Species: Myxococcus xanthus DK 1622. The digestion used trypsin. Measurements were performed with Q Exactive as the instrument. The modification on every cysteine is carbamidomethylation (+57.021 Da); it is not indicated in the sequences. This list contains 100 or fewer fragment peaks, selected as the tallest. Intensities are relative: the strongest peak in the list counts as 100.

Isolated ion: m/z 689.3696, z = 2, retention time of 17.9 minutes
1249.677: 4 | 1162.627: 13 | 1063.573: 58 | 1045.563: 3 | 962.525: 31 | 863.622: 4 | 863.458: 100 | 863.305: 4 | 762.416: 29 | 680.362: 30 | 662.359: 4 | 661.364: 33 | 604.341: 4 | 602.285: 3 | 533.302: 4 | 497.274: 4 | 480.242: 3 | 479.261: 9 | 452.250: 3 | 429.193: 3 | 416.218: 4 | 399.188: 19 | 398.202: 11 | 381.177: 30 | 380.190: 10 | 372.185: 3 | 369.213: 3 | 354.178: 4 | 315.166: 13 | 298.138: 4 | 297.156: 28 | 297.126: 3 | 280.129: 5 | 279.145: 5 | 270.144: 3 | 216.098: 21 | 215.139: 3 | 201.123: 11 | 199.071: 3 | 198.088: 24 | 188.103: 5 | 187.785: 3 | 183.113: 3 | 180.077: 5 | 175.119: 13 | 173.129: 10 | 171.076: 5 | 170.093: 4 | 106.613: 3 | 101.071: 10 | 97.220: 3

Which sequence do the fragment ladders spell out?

Since the precursor at m/z 689.3696 has charge 2+, its neutral mass is 1376.725 Da.

y ladder from the C-terminus, baseline water + proton = 19.018:
y1 175.119: +156.101 = R
y? 533.302: +358.183 = a stretch that the mass alone does not identify
y? 604.341: +71.039 = A
y? 661.364: +57.023 = G
y? 762.416: +101.052 = T
y? 863.458: +101.042 = T
y? 962.525: +99.067 = V
y? 1063.573: +101.048 = T
y? 1249.677: +186.104 = a gap, perhaps S + V
From the final y ion to the full peptide (MH+): 128.05 = Q

Stepping through the b ions from the N-terminus, beginning from a proton (1.007):
b2 216.098: +215.091 = a gap, perhaps N + T, or Q + S
b3 315.166: +99.068 = V
b4 416.218: +101.052 = T

Given the precursor mass, the b ion at 216.098 and the y ion at 1249.677 break bonds that are 87.04 apart: S

That gives QSVTVTTGA[358.183]R; these steps do not settle the rest.

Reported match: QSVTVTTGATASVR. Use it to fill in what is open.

TASV accounts for the 358.183 gap (calc. 358.185).
Peptide mass: 1376.726 Da (calculated).

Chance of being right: 99%
What each peak is:
ion	m/z
a1	101.071
internal VT-CO	173.129
y1	175.119
internal VT-H2O	183.113
a2	188.103
b2-H2O	198.088
b2-NH3	199.071
internal VT	201.123
b2	216.098
b3-H2O	297.156
b3-NH3	298.138
b3	315.166
b4-H2O	398.202
b4-NH3	399.188
b4	416.218
b5-H2O	497.274
y5	533.302
y6	604.341
y7	661.364
prec-H2O^2	680.362
y8	762.416
y9	863.458
y10	962.525
y11-H2O	1045.563
y11	1063.573
y13	1249.677